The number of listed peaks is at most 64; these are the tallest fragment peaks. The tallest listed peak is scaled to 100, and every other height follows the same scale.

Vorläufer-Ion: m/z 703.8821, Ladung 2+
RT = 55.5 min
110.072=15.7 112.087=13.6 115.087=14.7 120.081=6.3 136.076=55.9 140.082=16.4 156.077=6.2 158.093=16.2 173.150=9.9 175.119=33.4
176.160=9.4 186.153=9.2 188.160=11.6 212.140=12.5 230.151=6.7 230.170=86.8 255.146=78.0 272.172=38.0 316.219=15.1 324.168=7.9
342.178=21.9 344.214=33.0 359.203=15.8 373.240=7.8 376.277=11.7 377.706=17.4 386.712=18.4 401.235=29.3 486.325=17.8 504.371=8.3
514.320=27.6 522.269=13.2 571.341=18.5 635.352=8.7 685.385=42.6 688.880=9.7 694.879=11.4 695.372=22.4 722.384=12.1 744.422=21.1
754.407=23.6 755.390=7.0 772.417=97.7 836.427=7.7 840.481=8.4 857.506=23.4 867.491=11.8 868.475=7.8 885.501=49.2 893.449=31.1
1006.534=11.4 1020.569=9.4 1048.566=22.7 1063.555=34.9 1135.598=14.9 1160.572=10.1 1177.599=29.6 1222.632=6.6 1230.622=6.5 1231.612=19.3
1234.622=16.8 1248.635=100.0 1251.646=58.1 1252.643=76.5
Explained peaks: 112.087: imm(R-NH3); 136.076: imm(Y); 158.093: y1-NH3; 175.119: y1; 230.170: tag ion; 255.146: y2-NH3; 272.172: y2; 316.219: a1; 342.178: y3-NH3; 344.214: b1; 359.203: y3; 373.240: a2; 401.235: b2; 486.325: a3; 514.320: b3; 522.269: y4; 571.341: b4; 635.352: y5; 685.385: b5; 694.879: p-H2O^2; 695.372: p-NH3^2; 722.384: y6; 744.422: a6; 754.407: b6-H2O; 755.390: b6-NH3; 772.417: b6; 836.427: y7; 857.506: a7; 867.491: b7-H2O; 868.475: b7-NH3; 885.501: b7; 893.449: y8; 1006.534: y9; 1020.569: a8; 1048.566: b8; 1063.555: y10; 1135.598: b9
First choice: (+229.16)-NGLGNSIYSPR
Certainty: confident
Theoretical neutral mass: 1405.7517 Da
Precursor mass error: -1.4 ppm
Matched intensity: 65%
Bonds covered: 10 of 10
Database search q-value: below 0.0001
Protein match: AT02348p (UQCR-C2, Q9VV75)
Species: Drosophila melanogaster
Precursor neutral mass: 1405.750 Da

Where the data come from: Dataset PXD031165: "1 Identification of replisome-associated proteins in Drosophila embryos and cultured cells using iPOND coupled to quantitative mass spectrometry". Organism of origin: Drosophila melanogaster. Sample details: extract: iPOND streptavidin pull-down of EdU-labelled nascent chromatin; multiplexed conditions: EdU pulse and thymidine chase replicates. Proteolytic enzyme: trypsin. MS/MS fragmentation: HCD.